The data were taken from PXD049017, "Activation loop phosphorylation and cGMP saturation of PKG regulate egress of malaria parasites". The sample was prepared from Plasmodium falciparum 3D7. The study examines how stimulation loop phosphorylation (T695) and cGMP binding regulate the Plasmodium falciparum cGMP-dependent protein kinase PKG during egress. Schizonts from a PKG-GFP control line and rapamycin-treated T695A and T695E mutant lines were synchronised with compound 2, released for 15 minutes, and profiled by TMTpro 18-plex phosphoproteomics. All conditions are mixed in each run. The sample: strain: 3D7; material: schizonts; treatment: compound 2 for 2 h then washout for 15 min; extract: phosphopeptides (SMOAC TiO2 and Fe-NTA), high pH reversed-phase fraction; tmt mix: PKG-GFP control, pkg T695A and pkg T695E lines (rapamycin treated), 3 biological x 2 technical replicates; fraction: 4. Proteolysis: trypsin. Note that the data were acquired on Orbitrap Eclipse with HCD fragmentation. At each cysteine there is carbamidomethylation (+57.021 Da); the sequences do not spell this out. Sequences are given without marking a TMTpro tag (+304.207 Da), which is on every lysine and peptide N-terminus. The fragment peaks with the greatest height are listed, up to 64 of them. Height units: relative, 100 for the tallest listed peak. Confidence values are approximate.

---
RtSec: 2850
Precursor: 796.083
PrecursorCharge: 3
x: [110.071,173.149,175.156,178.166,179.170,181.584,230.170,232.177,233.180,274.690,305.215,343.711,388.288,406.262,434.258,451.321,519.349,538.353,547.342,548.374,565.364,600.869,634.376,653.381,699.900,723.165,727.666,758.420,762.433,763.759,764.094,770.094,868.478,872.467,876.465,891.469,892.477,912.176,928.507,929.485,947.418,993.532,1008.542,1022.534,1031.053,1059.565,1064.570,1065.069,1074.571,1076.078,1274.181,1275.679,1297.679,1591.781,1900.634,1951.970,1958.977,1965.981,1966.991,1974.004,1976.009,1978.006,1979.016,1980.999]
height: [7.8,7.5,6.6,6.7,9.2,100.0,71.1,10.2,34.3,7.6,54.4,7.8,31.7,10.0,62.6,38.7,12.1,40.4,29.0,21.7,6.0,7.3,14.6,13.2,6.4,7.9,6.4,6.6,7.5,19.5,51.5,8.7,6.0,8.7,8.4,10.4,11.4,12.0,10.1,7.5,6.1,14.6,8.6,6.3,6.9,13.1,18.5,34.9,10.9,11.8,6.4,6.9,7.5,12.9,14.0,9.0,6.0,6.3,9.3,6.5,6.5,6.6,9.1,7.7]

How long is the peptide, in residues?
12 residues.

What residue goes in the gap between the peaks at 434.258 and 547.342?
Observed 113.084, residue mass 113.084, matched to leucine or isoleucine (L/I).

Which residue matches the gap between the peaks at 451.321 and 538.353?
The spacing of 87.032 matches serine (S), whose residue mass is 87.032.

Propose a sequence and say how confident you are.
{"EISQEES(ph)NKDSK": 0.99}

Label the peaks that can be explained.
305.215: tag ion | 406.262: a1 | 434.258: b1 | 451.321: y1 | 519.349: a2 | 538.353: y2 | 547.342: b2 | 634.376: b3 | 653.381: y3 | 762.433: b4 | 891.469: b5 | 892.477: b5+i

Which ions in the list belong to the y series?
y1, y2 and y3.

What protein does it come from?
Uncharacterized protein (PF3D7_1419600, Q8ILQ4), residues 6 to 17.

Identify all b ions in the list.
b1, b2, b3, b4 and b5.

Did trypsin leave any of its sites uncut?
Count: 1. Location: after K9.